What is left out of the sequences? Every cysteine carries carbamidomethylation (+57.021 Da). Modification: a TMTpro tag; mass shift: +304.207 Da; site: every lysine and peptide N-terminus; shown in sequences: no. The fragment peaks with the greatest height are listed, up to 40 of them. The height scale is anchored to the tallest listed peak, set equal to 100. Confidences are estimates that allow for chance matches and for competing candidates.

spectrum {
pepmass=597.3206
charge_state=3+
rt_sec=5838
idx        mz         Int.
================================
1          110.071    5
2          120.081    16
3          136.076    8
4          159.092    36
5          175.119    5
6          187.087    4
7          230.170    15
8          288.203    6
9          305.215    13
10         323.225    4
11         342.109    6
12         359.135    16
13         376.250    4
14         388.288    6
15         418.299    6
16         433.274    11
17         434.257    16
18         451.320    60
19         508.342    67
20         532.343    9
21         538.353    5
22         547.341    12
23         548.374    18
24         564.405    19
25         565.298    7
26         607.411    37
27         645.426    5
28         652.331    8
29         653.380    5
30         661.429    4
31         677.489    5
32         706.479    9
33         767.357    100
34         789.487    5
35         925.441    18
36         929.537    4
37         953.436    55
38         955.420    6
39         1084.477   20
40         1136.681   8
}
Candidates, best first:
1. EMSDWMVVGK: secure, 99%
PTMs: only the fixed ones
Theoretical neutral mass: 1788.9400 Da
Precursor neutral mass: 1788.940 Da
Order not fixed by the main ion series: none
Labelled peaks: immonium W 159.092; tag ion 305.215; b1 434.257; y1 451.320; y2 508.342; b2 565.298; y3 607.411; b3 652.331; y4 706.479; b4 767.357; a5 925.441; b5 953.436; b6 1084.477

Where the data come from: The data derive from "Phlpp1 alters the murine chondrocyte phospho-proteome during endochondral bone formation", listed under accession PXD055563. The sample was taken from Mus musculus. Sample conditions: material: chondrocytes; extract: total protein (unenriched); fraction: 08. Peptides were produced with trypsin as the protease. Which instrument? Orbitrap Fusion Lumos.